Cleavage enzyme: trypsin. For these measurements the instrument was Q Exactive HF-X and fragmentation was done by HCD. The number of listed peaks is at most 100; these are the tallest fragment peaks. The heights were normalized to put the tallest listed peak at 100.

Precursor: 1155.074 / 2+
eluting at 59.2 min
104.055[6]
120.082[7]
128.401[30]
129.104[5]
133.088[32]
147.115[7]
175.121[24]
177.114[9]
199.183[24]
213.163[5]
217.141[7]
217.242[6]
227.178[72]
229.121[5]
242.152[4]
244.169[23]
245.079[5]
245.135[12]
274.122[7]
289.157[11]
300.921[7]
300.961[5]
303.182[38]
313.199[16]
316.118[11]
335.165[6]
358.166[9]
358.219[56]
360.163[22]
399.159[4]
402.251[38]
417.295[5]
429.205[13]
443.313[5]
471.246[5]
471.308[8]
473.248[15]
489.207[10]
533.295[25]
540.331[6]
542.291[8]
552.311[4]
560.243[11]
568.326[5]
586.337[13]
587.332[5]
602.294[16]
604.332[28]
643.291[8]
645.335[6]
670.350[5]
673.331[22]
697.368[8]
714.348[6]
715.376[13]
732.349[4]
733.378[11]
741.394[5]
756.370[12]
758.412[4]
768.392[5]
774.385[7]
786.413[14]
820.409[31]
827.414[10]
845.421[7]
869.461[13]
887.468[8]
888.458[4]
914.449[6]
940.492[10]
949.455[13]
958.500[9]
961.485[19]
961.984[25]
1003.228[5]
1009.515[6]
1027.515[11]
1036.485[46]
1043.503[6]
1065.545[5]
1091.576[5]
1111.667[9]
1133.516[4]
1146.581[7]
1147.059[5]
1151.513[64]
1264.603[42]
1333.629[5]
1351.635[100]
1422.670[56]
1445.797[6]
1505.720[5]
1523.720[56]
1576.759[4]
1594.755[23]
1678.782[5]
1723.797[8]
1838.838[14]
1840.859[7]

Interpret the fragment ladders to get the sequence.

Converting the precursor at m/z 1155.074 (2+) to neutral mass gives 2308.133 Da.

y ions, from the C-terminus, starting at water plus a proton (19.018):
y1 175.121: +156.103 = R
y2 303.182: +128.061 = Q
y3 402.251: +99.069 = V
y4 533.295: +131.044 = M
y5 604.332: +71.037 = A
y6 733.378: +129.046 = E
y7 820.409: +87.031 = S
y8 949.455: +129.046 = E
y9 1036.485: +87.030 = S
y10 1151.513: +115.028 = D
y11 1264.603: +113.090 = L/I
y12 1351.635: +87.032 = S
y13 1422.670: +71.035 = A
y14 1523.720: +101.050 = T
y15 1594.755: +71.035 = A
y16 1723.797: +129.042 = E
y17 1838.838: +115.041 = D
Gap between the last y ion and the whole peptide (MH+): 470.30 = a gap, not read here

We read the b series from the N-terminus, starting from a proton (1.007):
b2 227.178: +226.171 = tentatively L/I + L/I
b3 358.219: +131.041 = M
b4 471.308: +113.089 = L/I
b5 586.337: +115.029 = D
b6 715.376: +129.039 = E
b7 786.413: +71.037 = A
b8 887.468: +101.055 = T
b9 958.500: +71.032 = A
b 1576.759: +618.259 = a gap, not read here

That gives [226.171 Da]MLDEATASLDSESEAMVQR; these steps do not settle the rest. L = Leu or Ile.

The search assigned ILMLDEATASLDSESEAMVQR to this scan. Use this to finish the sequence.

IL accounts for the 226.171 gap (calc. 226.168).
The peptide's calculated mass is 2308.093 Da.

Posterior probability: 99%
Marked peaks: 104.055 = immonium M | 175.121 = y1 | 199.183 = a2 | 217.141 = int. LM-CO | 227.178 = b2 | 229.121 = int. LD | 245.079 = int. DE | 245.135 = int. LM | 303.182 = y2 | 316.118 = int. DEA | 358.166 = int. LDE | 358.219 = b3 | 360.163 = int. MLD | 402.251 = y3 | 429.205 = int. LDEA | 443.313 = a4 | 471.308 = b4 | 473.248 = int. LMLD | 489.207 = int. MLDE | 533.295 = y4 | 568.326 = b5-H2O | 586.337 = b5 | 604.332 = y5 | 697.368 = b6-H2O | 715.376 = b6 | 733.378 = y6 | 786.413 = b7 | 820.409 = y7 | 869.461 = b8-H2O | 887.468 = b8 | 940.492 = b9-H2O | 949.455 = y8 | 958.500 = b9 | 1027.515 = b10-H2O | 1036.485 = y9 | 1133.516 = y10-H2O | 1151.513 = y10 | 1264.603 = y11 | 1333.629 = y12-H2O | 1351.635 = y12 | 1422.670 = y13 | 1505.720 = y14-H2O | 1523.720 = y14 | 1576.759 = b15 | 1594.755 = y15 | 1723.797 = y16 | 1838.838 = y17